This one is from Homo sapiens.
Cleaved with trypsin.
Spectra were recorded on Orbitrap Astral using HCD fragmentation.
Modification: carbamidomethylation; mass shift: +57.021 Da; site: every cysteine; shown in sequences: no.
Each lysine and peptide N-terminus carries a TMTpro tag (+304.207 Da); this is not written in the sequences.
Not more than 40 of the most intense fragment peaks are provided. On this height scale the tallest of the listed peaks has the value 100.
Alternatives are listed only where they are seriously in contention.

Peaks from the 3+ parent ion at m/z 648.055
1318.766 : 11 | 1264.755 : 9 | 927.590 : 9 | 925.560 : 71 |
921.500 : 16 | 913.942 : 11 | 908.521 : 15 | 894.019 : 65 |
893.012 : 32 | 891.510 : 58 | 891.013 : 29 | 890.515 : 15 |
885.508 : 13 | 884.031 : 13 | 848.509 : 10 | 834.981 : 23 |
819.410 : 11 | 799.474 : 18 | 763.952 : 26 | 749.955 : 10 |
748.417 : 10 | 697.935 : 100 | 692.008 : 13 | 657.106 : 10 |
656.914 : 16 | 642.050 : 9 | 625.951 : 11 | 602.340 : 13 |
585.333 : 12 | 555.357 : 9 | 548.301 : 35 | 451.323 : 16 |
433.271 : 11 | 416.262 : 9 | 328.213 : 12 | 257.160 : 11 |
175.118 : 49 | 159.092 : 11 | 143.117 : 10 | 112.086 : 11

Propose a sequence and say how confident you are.
QDLSLRPLIWAAVR (99%)

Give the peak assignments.
imm. R-NH3	112.086
imm. W	159.092
y1	175.118
y2-NH3	257.160
y4	416.262
b1	433.271
b2	548.301
y5	602.340
p-H2O³⁺	642.050
y12²⁺	697.935
b4	748.417
b10²⁺	763.952
b11²⁺	799.474
b12²⁺	834.981
y8-NH3	908.521
y8	925.560
y11-NH3	1264.755

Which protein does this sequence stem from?
L-fucose kinase (FCSK, Q8N0W3), residues 566 to 579.

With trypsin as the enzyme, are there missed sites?
No missed sites.